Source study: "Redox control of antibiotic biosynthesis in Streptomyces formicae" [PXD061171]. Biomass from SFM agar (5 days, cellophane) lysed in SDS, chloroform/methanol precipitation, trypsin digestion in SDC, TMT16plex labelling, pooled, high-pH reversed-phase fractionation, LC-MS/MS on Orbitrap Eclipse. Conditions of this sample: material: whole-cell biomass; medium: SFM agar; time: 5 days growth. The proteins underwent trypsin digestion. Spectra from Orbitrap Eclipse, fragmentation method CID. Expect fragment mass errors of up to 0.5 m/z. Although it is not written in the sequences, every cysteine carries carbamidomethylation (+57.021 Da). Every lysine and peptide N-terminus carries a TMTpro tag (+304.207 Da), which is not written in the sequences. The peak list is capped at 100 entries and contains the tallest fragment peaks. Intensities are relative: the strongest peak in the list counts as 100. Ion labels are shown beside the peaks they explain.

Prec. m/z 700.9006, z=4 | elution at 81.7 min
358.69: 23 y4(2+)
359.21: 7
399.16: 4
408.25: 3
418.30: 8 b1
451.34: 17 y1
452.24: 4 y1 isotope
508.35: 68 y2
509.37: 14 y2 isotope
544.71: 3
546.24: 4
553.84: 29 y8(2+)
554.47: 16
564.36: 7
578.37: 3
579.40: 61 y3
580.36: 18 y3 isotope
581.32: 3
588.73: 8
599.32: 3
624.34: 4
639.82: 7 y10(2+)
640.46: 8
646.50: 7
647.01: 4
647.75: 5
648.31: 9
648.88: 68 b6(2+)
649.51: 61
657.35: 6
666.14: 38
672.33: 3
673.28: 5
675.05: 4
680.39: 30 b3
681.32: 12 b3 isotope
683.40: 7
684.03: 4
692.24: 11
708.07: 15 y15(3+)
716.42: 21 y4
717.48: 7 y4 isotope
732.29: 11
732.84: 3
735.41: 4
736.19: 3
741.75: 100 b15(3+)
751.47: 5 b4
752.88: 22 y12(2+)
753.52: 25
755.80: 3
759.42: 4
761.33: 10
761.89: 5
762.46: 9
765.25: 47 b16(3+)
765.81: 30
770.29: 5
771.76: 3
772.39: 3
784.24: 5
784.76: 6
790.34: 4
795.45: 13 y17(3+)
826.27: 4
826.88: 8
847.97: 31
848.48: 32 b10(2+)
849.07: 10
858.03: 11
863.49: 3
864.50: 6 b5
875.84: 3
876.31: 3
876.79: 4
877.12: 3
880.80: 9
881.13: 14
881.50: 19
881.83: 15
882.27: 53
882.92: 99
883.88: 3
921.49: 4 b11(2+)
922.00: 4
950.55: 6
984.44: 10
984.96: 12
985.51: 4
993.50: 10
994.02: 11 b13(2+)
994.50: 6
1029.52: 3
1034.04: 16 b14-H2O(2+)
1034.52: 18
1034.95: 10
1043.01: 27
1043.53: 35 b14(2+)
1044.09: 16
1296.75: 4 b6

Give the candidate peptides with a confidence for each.
IFDALKPEGDFGSVHAGK, probability 99%

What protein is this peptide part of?
6-phosphogluconate dehydrogenase, decarboxylating (KY5_4064, A0A291QBT1), residues 139 to 156.

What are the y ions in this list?
y1, y2, y3, y4, y8, y10, y12, y15 and y17.

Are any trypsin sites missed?
Missed cleavages: none.